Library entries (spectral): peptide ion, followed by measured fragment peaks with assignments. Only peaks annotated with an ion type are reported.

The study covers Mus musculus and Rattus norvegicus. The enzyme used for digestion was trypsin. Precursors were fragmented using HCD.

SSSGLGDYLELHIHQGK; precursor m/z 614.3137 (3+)
> 101.072=0.299 <Imm-Q>
> 102.056=0.333 <Imm-E>
> 110.072=0.344 <Imm-H>
> 129.103=0.259 <y1-18>
> 136.076=0.582 <Imm-Y>
> 147.077=0.929 <a2>
> 157.061=0.368 <b2-18>
> 175.073=0.585 <b2>
> 204.135=0.304 <y2>
> 244.094=0.251 <b3-18>
> 315.167=0.280 <y3-17>
> 332.195=0.238 <y3>
> 336.120=0.221 <int GDY>
> 469.254=0.626 <y4>
> 582.338=0.347 <y5>
> 619.337=0.368 <y10^2>
> 705.365=1.000 <y12^2>
> 719.400=0.617 <y6>
> 832.480=0.375 <y7>
> 833.936=0.258 <y15^2>
> 961.526=0.385 <y8>
> 1074.604=0.298 <y9>
Assignment confidence: confident

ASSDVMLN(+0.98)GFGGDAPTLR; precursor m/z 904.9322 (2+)
> 120.081=0.134 <Imm-F>
> 159.077=0.120 <b2>
> 175.120=0.207 <y1>
> 231.117=0.063 <int VM>
> 290.100=0.101 <int SSD>
> 301.118=0.067 <int GGDA>
> 302.135=0.114 <int SDV>
> 343.127=0.113 <b4-18>
> 361.136=0.310 <b4>
> 389.169=0.079 <int SSDV>
> 432.211=0.162 <a5>
> 442.195=0.058 <b5-18>
> 460.207=0.182 <b5>
> 486.307=0.177 <y4>
> 557.344=0.713 <y5>
> 573.239=0.076 <b6-18>
> 591.245=0.086 <b6>
> 729.386=0.071 <y7>
> 786.412=0.254 <y8>
> 933.478=0.137 <y9>
> 990.503=0.521 <y10>
> 1088.512=0.097 <y11-17>
> 1105.531=1.000 <y11>
> 1218.615=0.384 <y12>
> 1349.667=0.237 <y13>
Assignment confidence: confident